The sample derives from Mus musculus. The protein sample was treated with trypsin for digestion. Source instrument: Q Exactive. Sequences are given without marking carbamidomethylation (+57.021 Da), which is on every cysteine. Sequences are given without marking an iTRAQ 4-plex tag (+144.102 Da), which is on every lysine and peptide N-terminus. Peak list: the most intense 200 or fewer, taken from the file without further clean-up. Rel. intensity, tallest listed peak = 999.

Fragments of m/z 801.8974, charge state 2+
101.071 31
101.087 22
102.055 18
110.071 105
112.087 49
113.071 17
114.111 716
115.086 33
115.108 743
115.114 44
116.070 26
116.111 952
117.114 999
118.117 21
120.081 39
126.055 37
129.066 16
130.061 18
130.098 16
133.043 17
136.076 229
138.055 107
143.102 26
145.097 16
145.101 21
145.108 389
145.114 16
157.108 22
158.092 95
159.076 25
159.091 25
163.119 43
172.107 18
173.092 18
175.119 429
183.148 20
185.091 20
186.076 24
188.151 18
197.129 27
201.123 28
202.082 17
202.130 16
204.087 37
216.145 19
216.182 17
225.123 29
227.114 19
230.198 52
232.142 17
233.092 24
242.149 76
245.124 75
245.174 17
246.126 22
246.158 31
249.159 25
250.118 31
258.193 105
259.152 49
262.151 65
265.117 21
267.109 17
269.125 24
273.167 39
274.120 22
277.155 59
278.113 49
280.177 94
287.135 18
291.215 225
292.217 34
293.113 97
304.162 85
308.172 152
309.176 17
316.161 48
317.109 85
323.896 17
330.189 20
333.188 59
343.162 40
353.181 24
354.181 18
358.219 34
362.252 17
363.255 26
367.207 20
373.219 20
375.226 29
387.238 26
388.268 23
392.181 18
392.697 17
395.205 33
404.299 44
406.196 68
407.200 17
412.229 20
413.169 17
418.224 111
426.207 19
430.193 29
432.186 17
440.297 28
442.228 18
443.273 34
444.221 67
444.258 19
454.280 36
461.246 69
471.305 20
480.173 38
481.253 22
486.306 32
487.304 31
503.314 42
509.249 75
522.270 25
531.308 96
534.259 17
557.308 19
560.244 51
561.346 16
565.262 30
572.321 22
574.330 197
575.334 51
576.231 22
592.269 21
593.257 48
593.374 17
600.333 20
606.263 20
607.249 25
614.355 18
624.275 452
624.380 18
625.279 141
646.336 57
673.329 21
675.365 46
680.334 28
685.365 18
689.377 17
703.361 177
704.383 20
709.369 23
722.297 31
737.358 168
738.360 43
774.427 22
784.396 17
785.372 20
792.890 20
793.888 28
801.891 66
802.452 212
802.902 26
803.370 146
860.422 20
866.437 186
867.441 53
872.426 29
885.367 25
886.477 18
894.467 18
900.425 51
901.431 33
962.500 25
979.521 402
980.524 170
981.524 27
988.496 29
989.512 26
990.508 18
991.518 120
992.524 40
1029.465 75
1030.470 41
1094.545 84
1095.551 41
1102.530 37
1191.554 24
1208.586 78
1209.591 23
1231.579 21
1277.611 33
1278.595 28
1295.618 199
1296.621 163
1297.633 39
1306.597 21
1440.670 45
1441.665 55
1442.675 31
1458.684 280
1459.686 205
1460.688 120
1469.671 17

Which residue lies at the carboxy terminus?
R, that is, arginine.

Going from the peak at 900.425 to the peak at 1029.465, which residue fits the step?
Taking the difference yields 129.040, in agreement with glutamate (E), residue mass 129.043.

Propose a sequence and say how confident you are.
YSNDLYELQASR
Estimated probability: 99%
Close rivals: none found

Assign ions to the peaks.
175.119 [y1], 262.151 [y2], 333.188 [y3], 461.246 [y4], 574.330 [y5], 866.437 [y7], 979.521 [y8], 1094.545 [y9], 1208.586 [y10], 1295.618 [y11], 308.172 [b1], 395.205 [b2], 509.249 [b3], 624.275 [b4], 737.358 [b5], 900.425 [b6], 1029.465 [b7], 157.108 [y1-18], 158.092 [y1-17], 245.124 [y2-17], 316.161 [y3-17], 444.221 [y4-17], 557.308 [y5-17], 685.365 [y6-18], 962.500 [y8-17], 1191.554 [y10-17], 1277.611 [y11-18], 1278.595 [y11-17], 606.263 [b4-18], 607.249 [b4-17], 280.177 [a1], 367.207 [a2], 481.253 [a3], 872.426 [a6], 792.890 [p-18^2], 159.076 [AS internal], 202.082 [SN internal], 242.149 [LQ internal], 249.159 [LY-28 internal], 265.117 [YE-28 internal], 269.125 [QAS-18 internal], 277.155 [LY internal], 287.135 [QAS internal], 293.113 [YE internal], 317.109 [SND internal], 343.162 [NDL internal], 392.181 [DLY internal], 406.196 [LYE internal], 430.193 [SNDL internal], 442.228 [ELQA internal], 534.259 [YELQ internal], 101.071 [Imm-Q], 102.055 [Imm-E], 112.087 [Imm-R-17], 136.076 [Imm-Y], 145.108 [cleaved tag], 114.111 [reporter ion], 115.108 [reporter ion], 115.114 [reporter ion], 116.111 [reporter ion], 117.114 [reporter ion], 118.117 [reporter ion iso1], 246.126 [y2-17 iso1], 309.176 [b1 iso1], 407.200 [LYE internal iso1], 575.334 [y5 iso1], 625.279 [b4 iso1], 738.360 [b5 iso1], 867.441 [y7 iso1], 901.431 [b6 iso1], 980.524 [y8 iso1], 981.524 [y8 iso2], 1030.470 [b7 iso1], 1095.551 [y9 iso1], 1209.591 [y10 iso1], 1296.621 [y11 iso1], 1297.633 [y11 iso2]

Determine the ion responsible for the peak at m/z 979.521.
At m/z 979.521: y8, corresponding to the last 8 residues (LYELQASR), charge 1+.

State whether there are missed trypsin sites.
No missed sites.

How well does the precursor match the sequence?
Calculation gives m/z 801.8976, hence an error of -0.3 ppm.